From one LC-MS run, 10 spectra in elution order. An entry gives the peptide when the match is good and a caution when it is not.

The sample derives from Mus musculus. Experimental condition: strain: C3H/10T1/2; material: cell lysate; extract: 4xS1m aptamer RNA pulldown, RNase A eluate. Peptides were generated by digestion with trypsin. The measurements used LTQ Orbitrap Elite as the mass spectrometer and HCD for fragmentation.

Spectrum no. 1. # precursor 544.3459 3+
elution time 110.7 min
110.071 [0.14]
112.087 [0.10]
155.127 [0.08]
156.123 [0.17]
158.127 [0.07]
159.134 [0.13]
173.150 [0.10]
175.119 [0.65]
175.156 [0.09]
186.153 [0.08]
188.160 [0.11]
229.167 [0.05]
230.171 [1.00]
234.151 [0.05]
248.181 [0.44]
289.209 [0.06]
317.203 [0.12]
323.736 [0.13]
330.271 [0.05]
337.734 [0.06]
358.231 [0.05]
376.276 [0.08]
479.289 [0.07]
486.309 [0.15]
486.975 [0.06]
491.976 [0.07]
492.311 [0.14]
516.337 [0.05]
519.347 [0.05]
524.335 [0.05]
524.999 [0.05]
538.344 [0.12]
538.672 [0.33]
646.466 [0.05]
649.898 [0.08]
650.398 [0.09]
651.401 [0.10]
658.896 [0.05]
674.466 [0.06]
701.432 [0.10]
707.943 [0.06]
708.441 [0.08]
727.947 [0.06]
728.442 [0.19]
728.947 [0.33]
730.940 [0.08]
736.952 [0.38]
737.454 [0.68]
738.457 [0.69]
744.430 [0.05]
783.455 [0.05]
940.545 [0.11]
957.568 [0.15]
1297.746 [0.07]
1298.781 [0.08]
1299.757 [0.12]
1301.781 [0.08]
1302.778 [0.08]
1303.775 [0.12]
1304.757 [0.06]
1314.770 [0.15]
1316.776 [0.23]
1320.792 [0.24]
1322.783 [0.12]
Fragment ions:
112.087: imm. R-NH3
175.119: y1
230.171: intact tag
289.209: a1
317.203: b1
337.734: b2++
479.289: y6++
538.344: prec-H2O+++
538.672: prec-NH3+++
646.466: a2
674.466: b2
783.455: int(PVNK(tmt)D)
940.545: y6-NH3
957.568: y6
Best hit: (tmt)-SK(tmt)PVNK(tmt)DR (85%)

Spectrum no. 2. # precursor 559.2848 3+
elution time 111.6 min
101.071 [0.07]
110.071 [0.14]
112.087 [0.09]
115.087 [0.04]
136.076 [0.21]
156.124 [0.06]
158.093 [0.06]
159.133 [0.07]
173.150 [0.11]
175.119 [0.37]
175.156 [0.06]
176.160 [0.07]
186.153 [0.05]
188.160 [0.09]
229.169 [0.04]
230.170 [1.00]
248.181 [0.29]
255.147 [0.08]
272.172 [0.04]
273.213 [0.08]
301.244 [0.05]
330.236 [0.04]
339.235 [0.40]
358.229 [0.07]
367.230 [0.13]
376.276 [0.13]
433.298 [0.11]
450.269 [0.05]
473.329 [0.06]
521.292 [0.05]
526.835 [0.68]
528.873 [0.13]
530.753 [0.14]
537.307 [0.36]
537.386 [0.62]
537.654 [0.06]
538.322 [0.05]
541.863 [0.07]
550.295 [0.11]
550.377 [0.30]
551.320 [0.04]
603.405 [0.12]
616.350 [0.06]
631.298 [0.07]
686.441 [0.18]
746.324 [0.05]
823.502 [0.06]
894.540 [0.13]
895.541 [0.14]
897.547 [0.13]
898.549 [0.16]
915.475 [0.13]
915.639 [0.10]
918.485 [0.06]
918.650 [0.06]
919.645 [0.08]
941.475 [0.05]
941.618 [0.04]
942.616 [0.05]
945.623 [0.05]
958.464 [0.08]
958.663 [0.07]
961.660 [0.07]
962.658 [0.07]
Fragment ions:
101.071: imm. Q
112.087: imm. R-NH3
158.093: y1-NH3
175.119: y1
230.170: intact tag
255.147: y2-NH3
272.172: y2
473.329: a3
530.753: y9++
616.350: b4
631.298: y5
746.324: y6
Best hit: (tmt)-TIGDGTRDAC(cam)QPR (90%)

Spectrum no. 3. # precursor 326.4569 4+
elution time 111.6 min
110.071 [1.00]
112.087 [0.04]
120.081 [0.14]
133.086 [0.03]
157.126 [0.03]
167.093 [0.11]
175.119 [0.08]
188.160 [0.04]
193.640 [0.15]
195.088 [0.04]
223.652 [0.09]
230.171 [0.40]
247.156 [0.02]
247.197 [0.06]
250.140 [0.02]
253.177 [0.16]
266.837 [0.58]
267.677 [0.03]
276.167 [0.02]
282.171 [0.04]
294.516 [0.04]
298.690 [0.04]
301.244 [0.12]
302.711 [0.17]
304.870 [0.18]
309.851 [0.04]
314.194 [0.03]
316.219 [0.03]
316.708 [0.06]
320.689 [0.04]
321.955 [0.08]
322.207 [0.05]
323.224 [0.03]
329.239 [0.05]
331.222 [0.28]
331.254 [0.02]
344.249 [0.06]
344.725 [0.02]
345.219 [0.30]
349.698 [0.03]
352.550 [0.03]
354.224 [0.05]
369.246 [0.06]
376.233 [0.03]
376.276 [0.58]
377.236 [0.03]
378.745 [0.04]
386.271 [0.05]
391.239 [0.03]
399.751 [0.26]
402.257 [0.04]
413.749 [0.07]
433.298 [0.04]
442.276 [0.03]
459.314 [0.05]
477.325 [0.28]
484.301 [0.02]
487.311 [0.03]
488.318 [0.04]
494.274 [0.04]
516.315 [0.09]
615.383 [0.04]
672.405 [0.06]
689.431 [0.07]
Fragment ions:
110.071: imm. H
112.087: imm. R-NH3
120.081: imm. F
167.093: int(GH-CO)
193.640: b1++
195.088: int(GH)
230.171: intact tag
276.167: b5+++
298.690: y3-H2O++
309.851: b6+++
316.708: b3++
321.955: prec-H2O++++
322.207: prec-H2O++++ isotope
345.219: b4++
376.276: y1
386.271: b1
413.749: b5++
459.314: y2-H2O
477.325: y2
516.315: b2-NH3
615.383: b3-NH3
672.405: b4-NH3
689.431: b4
Best hit: (tmt)-RFVGHTK(tmt) (98%)

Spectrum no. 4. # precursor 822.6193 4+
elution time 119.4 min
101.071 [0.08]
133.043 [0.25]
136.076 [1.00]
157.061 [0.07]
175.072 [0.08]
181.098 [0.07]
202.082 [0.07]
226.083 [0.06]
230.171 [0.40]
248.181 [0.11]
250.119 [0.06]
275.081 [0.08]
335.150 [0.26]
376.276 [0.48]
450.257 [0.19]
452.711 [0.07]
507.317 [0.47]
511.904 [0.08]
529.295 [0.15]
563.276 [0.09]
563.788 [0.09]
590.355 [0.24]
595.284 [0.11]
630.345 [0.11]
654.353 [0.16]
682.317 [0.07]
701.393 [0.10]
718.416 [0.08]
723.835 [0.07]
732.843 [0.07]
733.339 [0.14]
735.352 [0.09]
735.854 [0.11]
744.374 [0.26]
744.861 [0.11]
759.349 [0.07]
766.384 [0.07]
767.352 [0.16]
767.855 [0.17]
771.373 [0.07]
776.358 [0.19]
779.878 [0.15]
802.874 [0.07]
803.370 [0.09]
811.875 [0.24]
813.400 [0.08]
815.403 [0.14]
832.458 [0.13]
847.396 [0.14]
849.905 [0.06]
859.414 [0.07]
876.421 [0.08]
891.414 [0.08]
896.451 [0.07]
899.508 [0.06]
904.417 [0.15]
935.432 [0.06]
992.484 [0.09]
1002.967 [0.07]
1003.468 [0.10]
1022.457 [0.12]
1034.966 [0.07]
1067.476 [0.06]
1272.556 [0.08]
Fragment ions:
101.071: imm. Q
133.043: imm. C(cam)
136.076: imm. Y
157.061: int(SS-H2O)
175.072: int(SS)
202.082: int(SN)
230.171: intact tag
275.081: int(C(cam)N)
376.276: y1
507.317: y2
590.355: y3-CH4SO
595.284: b7++
654.353: y3
682.317: b9++
718.416: y4-CH4SO
723.835: b10-H2O++
732.843: b10++
767.352: b11-H2O++
767.855: b11-H2O++ isotope
776.358: b11++
802.874: b12-H2O++
803.370: b12-NH3++
811.875: b12++
832.458: y5-CH4SO
847.396: b13++
896.451: y5
992.484: y6-CH4SO
1034.966: b17++
Best hit: (tmt)-FERQHM(ox)DSSTSAASSSNYC(cam)NQM(ox)MK(tmt) (85%)

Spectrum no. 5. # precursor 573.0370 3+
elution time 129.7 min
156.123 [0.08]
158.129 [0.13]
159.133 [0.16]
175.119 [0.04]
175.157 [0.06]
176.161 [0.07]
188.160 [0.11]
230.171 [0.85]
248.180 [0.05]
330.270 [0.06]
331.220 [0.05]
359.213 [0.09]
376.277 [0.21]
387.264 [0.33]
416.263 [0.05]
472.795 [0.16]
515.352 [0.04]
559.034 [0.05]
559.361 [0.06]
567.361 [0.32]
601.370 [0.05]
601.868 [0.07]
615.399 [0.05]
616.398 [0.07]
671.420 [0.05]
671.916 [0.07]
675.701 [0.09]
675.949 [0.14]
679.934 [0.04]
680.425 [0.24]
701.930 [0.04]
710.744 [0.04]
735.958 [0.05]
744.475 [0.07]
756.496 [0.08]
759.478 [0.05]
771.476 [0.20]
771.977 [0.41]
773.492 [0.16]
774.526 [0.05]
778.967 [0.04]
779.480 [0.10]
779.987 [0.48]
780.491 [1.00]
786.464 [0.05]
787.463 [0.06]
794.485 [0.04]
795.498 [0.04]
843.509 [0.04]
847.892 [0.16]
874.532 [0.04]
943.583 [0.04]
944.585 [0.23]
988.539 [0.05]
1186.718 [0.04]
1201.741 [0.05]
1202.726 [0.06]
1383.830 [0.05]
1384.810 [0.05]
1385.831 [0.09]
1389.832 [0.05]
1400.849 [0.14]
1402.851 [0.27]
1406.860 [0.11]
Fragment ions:
230.171: intact tag
331.220: a1
359.213: b1
376.277: y1
387.264: y4++
472.795: b4++
515.352: y2-NH3
567.361: prec-NH3+++
671.420: b7++
671.916: b7++ isotope
756.496: y4-NH3
944.585: b4
Best hit: (tmt)-EK(tmt)LDQLRK(tmt) (80%)

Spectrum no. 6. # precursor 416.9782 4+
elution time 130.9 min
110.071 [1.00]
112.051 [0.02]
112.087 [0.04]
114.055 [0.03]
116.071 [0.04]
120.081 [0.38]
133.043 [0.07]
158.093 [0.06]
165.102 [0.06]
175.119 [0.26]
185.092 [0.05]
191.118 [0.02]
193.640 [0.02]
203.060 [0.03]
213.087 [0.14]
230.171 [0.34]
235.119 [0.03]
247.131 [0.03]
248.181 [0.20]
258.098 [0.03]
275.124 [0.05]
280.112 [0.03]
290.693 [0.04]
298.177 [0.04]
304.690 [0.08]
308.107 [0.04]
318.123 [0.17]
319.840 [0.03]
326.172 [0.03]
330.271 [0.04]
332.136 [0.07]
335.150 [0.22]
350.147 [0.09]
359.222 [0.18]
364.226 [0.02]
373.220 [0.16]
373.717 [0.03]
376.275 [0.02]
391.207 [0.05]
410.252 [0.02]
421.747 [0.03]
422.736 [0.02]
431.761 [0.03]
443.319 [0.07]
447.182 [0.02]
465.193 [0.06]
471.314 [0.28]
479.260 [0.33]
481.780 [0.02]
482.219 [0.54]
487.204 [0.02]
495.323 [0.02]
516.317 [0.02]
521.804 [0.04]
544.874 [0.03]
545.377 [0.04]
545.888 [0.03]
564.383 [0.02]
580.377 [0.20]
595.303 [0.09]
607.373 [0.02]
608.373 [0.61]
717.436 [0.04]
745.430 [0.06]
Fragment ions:
110.071: imm. H
112.087: imm. R-NH3
114.055: b1
120.081: imm. F
133.043: imm. C(cam)
158.093: y1-NH3
175.119: y1
185.092: int(PD-CO)
213.087: int(PD)
230.171: intact tag
235.119: int(HP)
247.131: int(HH-CO)
275.124: int(HH)
280.112: int(FC(cam)-CO)
304.690: b3++
308.107: int(FC(cam))
318.123: y2-NH3
319.840: b6+++
326.172: int(PDL)
335.150: y2
350.147: int(HPD)
373.220: b4++
421.747: b5++
443.319: a2
465.193: y3-NH3
471.314: b2
479.260: b6++
482.219: y3
487.204: int(HHPD)
495.323: int(K(tmt)H)
580.377: a3
595.303: y4
608.373: b3
717.436: a4
745.430: b4
Best hit: (ac)-AK(tmt)HHPDLIFC(cam)R (99%)

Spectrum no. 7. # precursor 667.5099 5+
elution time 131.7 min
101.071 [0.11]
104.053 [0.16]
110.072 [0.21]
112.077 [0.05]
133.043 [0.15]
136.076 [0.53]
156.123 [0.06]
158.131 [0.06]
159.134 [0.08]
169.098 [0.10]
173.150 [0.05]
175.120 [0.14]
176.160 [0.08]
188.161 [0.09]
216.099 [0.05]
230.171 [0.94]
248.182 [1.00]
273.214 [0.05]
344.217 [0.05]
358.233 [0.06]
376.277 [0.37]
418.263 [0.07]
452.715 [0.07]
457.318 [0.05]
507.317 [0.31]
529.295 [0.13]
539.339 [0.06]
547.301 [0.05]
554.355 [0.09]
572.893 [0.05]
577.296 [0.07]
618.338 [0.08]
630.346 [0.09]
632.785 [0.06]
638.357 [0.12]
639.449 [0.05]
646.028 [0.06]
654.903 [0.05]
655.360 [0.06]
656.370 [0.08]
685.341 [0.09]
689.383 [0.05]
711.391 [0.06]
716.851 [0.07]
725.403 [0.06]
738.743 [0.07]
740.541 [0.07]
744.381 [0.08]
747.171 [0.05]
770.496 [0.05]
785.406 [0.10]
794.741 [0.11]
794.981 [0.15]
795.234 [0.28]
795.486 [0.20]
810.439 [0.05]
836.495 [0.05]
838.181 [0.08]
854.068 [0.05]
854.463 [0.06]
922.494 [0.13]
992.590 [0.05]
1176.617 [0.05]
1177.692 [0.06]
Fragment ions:
101.071: imm. Q
104.053: imm. M
133.043: imm. C(cam)
136.076: imm. Y
230.171: intact tag
344.217: b1
376.277: y1
529.295: b3
577.296: y8++
630.346: b4
685.341: y10++
744.381: b5
785.406: y12++
Best hit: (tmt)-NGQTNC(cam)YQSYSTMSITDC(cam)RETGSSK(tmt) (90%)

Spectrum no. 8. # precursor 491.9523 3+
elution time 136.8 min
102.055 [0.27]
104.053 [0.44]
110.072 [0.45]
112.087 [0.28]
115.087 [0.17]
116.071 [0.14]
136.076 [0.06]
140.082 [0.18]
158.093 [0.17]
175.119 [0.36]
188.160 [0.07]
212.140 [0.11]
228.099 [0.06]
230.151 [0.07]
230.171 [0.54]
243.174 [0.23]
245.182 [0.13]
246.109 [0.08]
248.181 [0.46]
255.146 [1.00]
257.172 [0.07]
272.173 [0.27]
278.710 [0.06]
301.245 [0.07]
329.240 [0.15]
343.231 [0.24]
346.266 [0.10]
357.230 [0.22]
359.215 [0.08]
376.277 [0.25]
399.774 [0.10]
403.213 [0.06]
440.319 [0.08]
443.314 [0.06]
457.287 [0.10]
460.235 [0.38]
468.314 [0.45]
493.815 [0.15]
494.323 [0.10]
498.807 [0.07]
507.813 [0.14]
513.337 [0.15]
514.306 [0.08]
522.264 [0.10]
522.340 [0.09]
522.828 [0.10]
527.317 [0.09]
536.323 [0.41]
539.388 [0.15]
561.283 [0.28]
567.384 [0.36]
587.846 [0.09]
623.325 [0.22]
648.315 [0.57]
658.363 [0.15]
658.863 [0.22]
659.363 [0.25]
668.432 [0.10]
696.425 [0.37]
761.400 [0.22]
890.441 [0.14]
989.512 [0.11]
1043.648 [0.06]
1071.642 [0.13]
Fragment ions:
102.055: imm. E
104.053: imm. M
112.087: imm. R-NH3
158.093: y1-NH3
175.119: y1
228.099: int(STG-H2O)
230.171: intact tag
243.174: b2++
246.109: int(STG)
255.146: y2-NH3
272.173: y2
301.245: a1
329.240: b1
357.230: b4++
403.213: y3
457.287: b6++
460.235: y4
468.314: b2-NH3
498.807: b7-H2O++
507.813: b7++
527.317: b8-H2O++
536.323: b8++
561.283: y5
567.384: b3-NH3
648.315: y6
696.425: b4-NH3
761.400: y7
890.441: y8
989.512: y9
1043.648: a8
1071.642: b8
Best hit: (tmt)-VRVELSTGMPR (99%)

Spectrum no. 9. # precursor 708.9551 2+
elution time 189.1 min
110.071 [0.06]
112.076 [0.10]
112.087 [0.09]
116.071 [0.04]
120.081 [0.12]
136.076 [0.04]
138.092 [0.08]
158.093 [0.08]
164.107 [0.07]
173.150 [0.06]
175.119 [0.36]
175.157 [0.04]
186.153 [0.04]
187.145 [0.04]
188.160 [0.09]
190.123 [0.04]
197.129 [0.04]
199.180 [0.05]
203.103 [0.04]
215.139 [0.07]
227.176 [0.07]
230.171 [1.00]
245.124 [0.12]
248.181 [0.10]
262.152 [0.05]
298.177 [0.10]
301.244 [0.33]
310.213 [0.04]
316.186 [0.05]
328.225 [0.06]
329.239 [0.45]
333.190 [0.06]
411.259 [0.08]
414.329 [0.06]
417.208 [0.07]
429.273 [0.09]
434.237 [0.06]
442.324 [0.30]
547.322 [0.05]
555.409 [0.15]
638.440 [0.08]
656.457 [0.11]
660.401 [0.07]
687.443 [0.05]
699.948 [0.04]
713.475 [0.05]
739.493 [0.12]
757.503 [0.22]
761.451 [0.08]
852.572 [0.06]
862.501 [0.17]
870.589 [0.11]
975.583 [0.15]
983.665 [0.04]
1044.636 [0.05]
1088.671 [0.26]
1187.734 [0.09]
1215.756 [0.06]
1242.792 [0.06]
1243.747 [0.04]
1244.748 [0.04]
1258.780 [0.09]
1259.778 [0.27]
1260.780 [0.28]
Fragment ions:
112.087: imm. R-NH3
158.093: y1-NH3
175.119: y1
187.145: int(IT-CO)
197.129: int(IT-H2O)
199.180: int(LI-CO)
203.103: int(TT)
215.139: int(IT)
227.176: int(LI)
230.171: intact tag
245.124: y2-NH3
262.152: y2
298.177: int(ITT-H2O)
301.244: a1
310.213: int(LIT-H2O)
316.186: int(ITT)
328.225: int(LIT)
329.239: b1
333.190: y3
414.329: a2
417.208: y4-NH3
429.273: int(LITT)
434.237: y4
442.324: b2
547.322: y5
555.409: b3
638.440: b4-H2O
656.457: b4
660.401: y6
699.948: prec-H2O++
739.493: b5-H2O
757.503: b5
761.451: y7
852.572: b6-H2O
862.501: y8
870.589: b6
975.583: y9
983.665: b7
1088.671: y10
1242.792: b10
Best hit: (tmt)-VLITTLITASR (99%)

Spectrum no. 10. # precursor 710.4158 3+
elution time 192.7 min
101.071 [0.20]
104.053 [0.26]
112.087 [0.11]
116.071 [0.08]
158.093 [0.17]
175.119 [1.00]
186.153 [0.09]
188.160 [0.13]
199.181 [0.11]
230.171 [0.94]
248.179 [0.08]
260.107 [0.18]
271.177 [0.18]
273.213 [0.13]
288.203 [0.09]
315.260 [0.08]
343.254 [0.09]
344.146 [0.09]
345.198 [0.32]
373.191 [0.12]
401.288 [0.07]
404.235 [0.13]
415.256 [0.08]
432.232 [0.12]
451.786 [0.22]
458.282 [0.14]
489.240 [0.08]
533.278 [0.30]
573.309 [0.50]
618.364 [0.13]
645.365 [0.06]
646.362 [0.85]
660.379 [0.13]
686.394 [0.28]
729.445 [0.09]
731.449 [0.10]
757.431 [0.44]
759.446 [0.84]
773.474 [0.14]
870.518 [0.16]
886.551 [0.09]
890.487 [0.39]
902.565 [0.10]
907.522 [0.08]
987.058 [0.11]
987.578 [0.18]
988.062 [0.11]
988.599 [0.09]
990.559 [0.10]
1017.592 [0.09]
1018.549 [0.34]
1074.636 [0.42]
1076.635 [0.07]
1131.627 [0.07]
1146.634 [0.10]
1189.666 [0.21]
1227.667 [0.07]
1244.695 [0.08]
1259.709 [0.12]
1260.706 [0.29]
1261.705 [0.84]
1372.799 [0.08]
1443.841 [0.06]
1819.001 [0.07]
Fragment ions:
101.071: imm. Q
112.087: imm. R-NH3
158.093: y1-NH3
175.119: y1
230.171: intact tag
315.260: a1
343.254: b1
344.146: int(DDL)
451.786: y5++
458.282: b2
573.309: b3
686.394: b4
757.431: b5
870.518: b6
902.565: y5
1017.592: y6
1146.634: y7
1227.667: b9
1259.709: y8
1372.799: y9
1443.841: y10
Best hit: (tmt)-LDDLALLEDLEK(tmt)QR (99%)